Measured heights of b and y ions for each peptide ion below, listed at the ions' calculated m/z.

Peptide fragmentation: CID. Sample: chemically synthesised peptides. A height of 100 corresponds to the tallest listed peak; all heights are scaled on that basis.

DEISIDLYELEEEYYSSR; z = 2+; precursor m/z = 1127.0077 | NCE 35
349.183(19) = y3+
358.161(4) = b3+
445.193(4) = b4+
512.246(51) = y4+
558.277(3) = b5+
588.264(1) = y9++
652.786(1) = y10++
673.304(8) = b6+
675.310(65) = y5+
734.317(1) = y11++
786.388(14) = b7+
804.352(50) = y6+
848.373(1) = y13++
933.395(86) = y7+
948.431(6) = y15++
949.451(16) = b8+
1004.973(10) = y16++
1062.438(99) = y8+
1069.494(1) = y17++
1078.494(24) = b9+
1175.521(77) = y9+
1191.578(25) = b10+
1304.564(100) = y10+
1320.621(23) = b11+
1449.663(25) = b12+
1467.627(76) = y11+
1578.706(23) = b13+
1580.712(23) = y12+
1695.738(47) = y13+
1741.769(20) = b14+
1808.823(6) = y14+
1895.854(10) = y15+
1904.832(18) = b15+
1991.864(6) = b16+

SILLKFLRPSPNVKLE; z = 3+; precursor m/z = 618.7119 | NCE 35
195.123(1) = y3++
201.123(11) = b2+
261.145(16) = y2+
278.197(1) = b5++
301.679(1) = y5++
314.207(23) = b3+
350.205(1) = y6++
351.731(1) = b6++
389.239(7) = y3+
408.273(7) = b7++
427.292(10) = b4+
442.248(3) = y8++
486.324(24) = b8++
488.308(2) = y4+
520.298(11) = y9++
534.850(1) = b9++
555.386(2) = b5+
576.840(22) = y10++
578.366(4) = b10++
602.351(2) = y5+
626.892(1) = b11++
650.375(34) = y11++
683.914(15) = b12++
699.404(5) = y6+
702.455(5) = b6+
714.422(45) = y12++
733.448(26) = b13++
770.964(59) = y13++
786.436(1) = y7+
797.496(100) = b14++
815.539(3) = b7+
827.506(77) = y14++
854.038(18) = b15++
883.488(16) = y8+
971.640(8) = b8+
1039.589(13) = y9+
1068.693(1) = b9+
1152.674(3) = y10+
1155.725(1) = b10+
1299.742(1) = y11+
1366.821(1) = b12+
1427.837(1) = y12+
1465.889(1) = b13+

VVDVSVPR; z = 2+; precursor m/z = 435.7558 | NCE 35
175.119(2) = y1+
199.144(30) = b2+
272.172(12) = y2+
279.174(1) = y5++
314.171(13) = b3+
336.687(1) = y6++
371.240(12) = y3+
386.222(2) = y7++
413.239(24) = b4+
458.272(43) = y4+
500.271(8) = b5+
557.341(13) = y5+
599.340(5) = b6+
672.367(100) = y6+
696.393(1) = b7+
771.436(2) = y7+

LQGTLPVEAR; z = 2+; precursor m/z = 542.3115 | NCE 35
175.119(1) = y1+
242.150(27) = b2+
246.156(4) = y2+
286.164(1) = y5++
299.171(3) = b3+
342.706(1) = y6++
375.199(2) = y3+
393.229(1) = y7++
400.219(6) = b4+
474.267(1) = y4+
485.769(9) = y9++
513.303(16) = b5+
571.320(63) = y5+
610.356(1) = b6+
684.404(18) = y6+
709.424(1) = b7+
785.452(7) = y7+
838.467(2) = b8+
842.473(100) = y8+
909.504(1) = b9+
970.532(1) = y9+

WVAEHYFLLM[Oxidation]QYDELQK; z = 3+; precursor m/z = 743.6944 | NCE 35
259.153(2) = y4++
275.171(3) = y2+
286.155(7) = b2+
312.150(1) = b5++
357.192(2) = b3+
388.255(8) = y3+
398.198(1) = y6++
462.227(6) = y7++
467.216(4) = b7++
486.235(2) = b4+
517.298(11) = y4+
523.758(8) = b8++
535.745(46) = y8++
580.300(18) = b9++
592.287(35) = y9++
623.294(4) = b5+
632.325(38) = y5+
648.829(14) = y10++
653.818(35) = b10++
717.847(28) = b11++
722.363(35) = y11++
786.357(4) = b6+
795.388(45) = y6+
799.379(27) = b12++
803.895(2) = y12++
856.893(13) = b13++
872.424(5) = y13++
921.414(11) = b14++
923.447(61) = y7+
933.425(14) = b7+
936.945(4) = y14++
972.464(100) = y15++
977.956(14) = b15++
1021.998(8) = y16++
1041.985(62) = b16++
1046.509(36) = b8+
1070.482(37) = y8+
1159.594(37) = b9+
1183.566(7) = y9+
1296.650(1) = y10+
1306.629(8) = b10+
1434.688(1) = b11+
1443.719(1) = y11+
1597.751(1) = b12+
1606.782(1) = y12+
1841.820(1) = b14+

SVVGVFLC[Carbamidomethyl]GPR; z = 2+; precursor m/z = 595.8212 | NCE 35
175.119(1) = y1+
187.108(4) = b2+
272.172(5) = y2+
286.176(8) = b3+
329.193(31) = y3+
343.198(8) = b4+
375.192(1) = y6++
442.266(26) = b5+
453.237(1) = y8++
489.224(33) = y4+
502.771(100) = y9++
552.305(1) = y10++
589.334(3) = b6+
602.308(22) = y5+
702.419(15) = b7+
749.376(97) = y6+
848.445(11) = y7+
862.449(22) = b8+
905.466(41) = y8+
919.471(6) = b9+
1004.535(14) = y9+
1016.523(1) = b10+

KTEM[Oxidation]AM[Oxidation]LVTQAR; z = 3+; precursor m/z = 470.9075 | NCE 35
175.119(9) = y1+
187.611(1) = y3++
230.150(8) = b2+
238.135(13) = y4++
246.156(12) = y2+
253.618(1) = b4++
287.669(17) = y5++
289.136(3) = b5++
344.211(11) = y6++
359.193(3) = b3+
362.654(57) = b6++
374.215(34) = y3+
417.729(10) = y7++
419.196(56) = b7++
453.247(11) = y8++
475.262(100) = y4+
506.228(5) = b4+
519.254(18) = b9++
526.765(2) = y9++
574.331(51) = y5+
577.265(14) = b5+
583.283(15) = b10++
591.286(13) = y10++
618.802(6) = b11++
641.810(13) = y11++
687.415(27) = y6+
724.300(33) = b6+
834.450(1) = y7+
837.384(44) = b7+
905.487(1) = y8+
936.453(7) = b8+
1037.501(1) = b9+
1052.523(1) = y9+
1236.596(1) = b11+

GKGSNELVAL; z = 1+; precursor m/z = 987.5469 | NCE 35
302.207(1) = y3+
330.177(1) = b4+
415.292(1) = y4+
444.220(3) = b5+
544.334(1) = y5+
573.263(11) = b6+
658.377(2) = y6+
686.347(23) = b7+
745.409(1) = y7+
785.415(100) = b8+
802.430(2) = y8+
856.452(71) = b9+
930.525(1) = y9+

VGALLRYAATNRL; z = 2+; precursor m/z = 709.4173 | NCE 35
228.134(8) = b3+
288.203(3) = y2+
305.705(1) = b6++
323.188(1) = y6++
341.218(9) = b4+
387.237(1) = b7++
402.246(6) = y3+
404.719(1) = y7++
454.302(9) = b5+
458.274(1) = b9++
482.770(7) = y8++
503.294(19) = y4+
539.312(9) = y9++
574.331(37) = y5+
595.854(13) = y10++
610.404(34) = b6+
631.372(27) = y11++
643.870(100) = b12++
645.368(35) = y6+
659.883(7) = y12++
773.467(15) = b7+
808.431(70) = y7+
844.504(44) = b8+
915.541(47) = b9+
964.532(3) = y8+
1016.589(23) = b10+
1077.616(1) = y9+
1130.632(27) = b11+
1190.700(11) = y10+
1261.738(1) = y11+
1286.733(1) = b12+

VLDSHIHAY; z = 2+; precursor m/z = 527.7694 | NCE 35
182.081(15) = y1+
213.160(18) = b2+
252.134(1) = y4++
253.118(21) = y2+
320.664(3) = y5++
328.187(9) = b3+
333.184(1) = b6++
364.180(8) = y6++
390.177(18) = y3+
401.714(41) = b7++
415.219(4) = b4+
421.693(51) = y7++
437.233(100) = b8++
478.235(53) = y8++
503.261(19) = y4+
552.278(13) = b5+
640.320(11) = y5+
665.362(14) = b6+
727.352(22) = y6+
802.421(35) = b7+
842.379(91) = y7+
873.458(9) = b8+
955.463(7) = y8+

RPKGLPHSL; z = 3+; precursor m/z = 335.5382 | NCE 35
110.071(1) = imm. H
127.584(1) = b2++
132.102(9) = y1+
191.632(1) = b3++
219.134(39) = y2+
220.142(5) = b4++
227.126(7) = y4++
254.161(69) = b2+
276.684(48) = b5++
283.668(2) = y5++
312.179(3) = y6++
325.211(3) = b6++
356.193(2) = y3+
376.227(38) = y7++
382.256(47) = b3+
393.740(100) = b7++
424.753(2) = y8++
437.256(47) = b8++
439.278(5) = b4+
453.246(65) = y4+
552.362(4) = b5+
566.330(1) = y5+
623.351(9) = y6+
649.414(1) = b6+

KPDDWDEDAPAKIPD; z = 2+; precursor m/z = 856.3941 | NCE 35
341.182(1) = b3+
344.182(2) = y3+
356.205(1) = y7++
443.682(1) = b7++
456.209(3) = b4+
472.277(1) = y4+
478.240(1) = y9++
501.196(1) = b8++
536.715(1) = b9++
543.314(1) = y5+
585.241(1) = b10++
620.759(1) = b11++
640.366(3) = y6+
642.288(2) = b5+
684.807(12) = b12++
686.307(1) = y12++
711.404(7) = y7+
741.349(100) = b13++
743.820(1) = y13++
757.315(5) = b6+
789.875(7) = b14++
792.347(2) = y14++
826.430(1) = y8+
886.358(2) = b7+
955.473(2) = y9+
1001.385(14) = b8+
1070.500(1) = y10+
1072.422(16) = b9+
1169.475(1) = b10+
1240.512(10) = b11+
1256.579(4) = y11+
1368.607(10) = b12+
1371.606(2) = y12+
1481.691(6) = b13+
1486.633(3) = y13+
1583.686(1) = y14+